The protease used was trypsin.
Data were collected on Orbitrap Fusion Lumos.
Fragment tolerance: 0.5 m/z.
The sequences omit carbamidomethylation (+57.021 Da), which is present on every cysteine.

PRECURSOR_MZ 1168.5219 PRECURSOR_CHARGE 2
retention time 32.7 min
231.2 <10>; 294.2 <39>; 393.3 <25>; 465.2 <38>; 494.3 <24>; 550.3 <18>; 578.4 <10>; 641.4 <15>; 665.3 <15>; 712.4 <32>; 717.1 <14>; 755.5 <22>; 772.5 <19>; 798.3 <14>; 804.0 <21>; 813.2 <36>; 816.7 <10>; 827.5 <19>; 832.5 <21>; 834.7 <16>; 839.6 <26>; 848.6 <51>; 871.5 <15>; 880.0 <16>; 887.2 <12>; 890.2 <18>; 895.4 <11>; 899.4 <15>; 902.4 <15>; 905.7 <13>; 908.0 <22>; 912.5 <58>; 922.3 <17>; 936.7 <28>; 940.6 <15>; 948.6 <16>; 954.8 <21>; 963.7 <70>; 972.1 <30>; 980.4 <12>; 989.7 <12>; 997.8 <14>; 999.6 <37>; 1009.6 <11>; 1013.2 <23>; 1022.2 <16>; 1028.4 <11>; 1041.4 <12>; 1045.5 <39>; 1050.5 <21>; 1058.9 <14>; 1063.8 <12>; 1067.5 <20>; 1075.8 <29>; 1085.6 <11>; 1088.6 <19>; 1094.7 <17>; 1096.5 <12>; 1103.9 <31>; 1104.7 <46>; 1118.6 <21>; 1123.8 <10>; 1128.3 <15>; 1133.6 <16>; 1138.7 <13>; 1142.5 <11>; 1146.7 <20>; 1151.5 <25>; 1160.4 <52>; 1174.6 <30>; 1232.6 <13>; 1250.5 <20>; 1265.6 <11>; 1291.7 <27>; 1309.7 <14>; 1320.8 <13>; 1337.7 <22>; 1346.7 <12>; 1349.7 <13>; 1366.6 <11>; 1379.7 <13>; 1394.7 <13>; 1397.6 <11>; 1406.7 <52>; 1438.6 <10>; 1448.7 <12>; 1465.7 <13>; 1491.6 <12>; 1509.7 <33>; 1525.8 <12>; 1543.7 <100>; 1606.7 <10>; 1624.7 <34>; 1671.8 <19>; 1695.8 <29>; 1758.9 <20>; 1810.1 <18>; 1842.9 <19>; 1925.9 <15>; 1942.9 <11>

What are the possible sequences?
ADYDLSKHDEYGDDAFTVFK [99%]

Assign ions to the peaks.
* 294.2 = y2
* 393.3 = y3
* 465.2 = b4
* 494.3 = y4
* 550.3 = a5
* 578.4 = b5
* 641.4 = y5
* 665.3 = b6
* 712.4 = y6
* 755.5 = b13 2+
* 772.5 = y13 2+
* 813.2 = b14 2+
* 827.5 = y7
* 848.6 = b15 2+
* 880.0 = y15 2+
* 902.4 = a8
* 912.5 = b8-H2O
* 936.7 = y16 2+
* 999.6 = y9
* 1022.2 = b18 2+
* 1028.4 = b9-NH3
* 1045.5 = b9
* 1075.8 = y18 2+
* 1160.4 = precursor-NH3 2+
* 1174.6 = b10
* 1291.7 = y11
* 1337.7 = b11
* 1366.6 = a12
* 1394.7 = b12
* 1406.7 = y12
* 1491.6 = b13-H2O
* 1509.7 = b13
* 1543.7 = y13
* 1606.7 = b14-H2O
* 1624.7 = b14
* 1671.8 = y14
* 1695.8 = b15
* 1758.9 = y15
* 1842.9 = b16
* 1925.9 = b17-H2O

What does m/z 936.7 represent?
At m/z 936.7: y16 2+, corresponding to the last 16 residues (LSKHDEYGDDAFTVFK), charge 2+.

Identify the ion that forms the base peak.
m/z 1543.7 represents y13, namely the last 13 residues (HDEYGDDAFTVFK), charge 1+.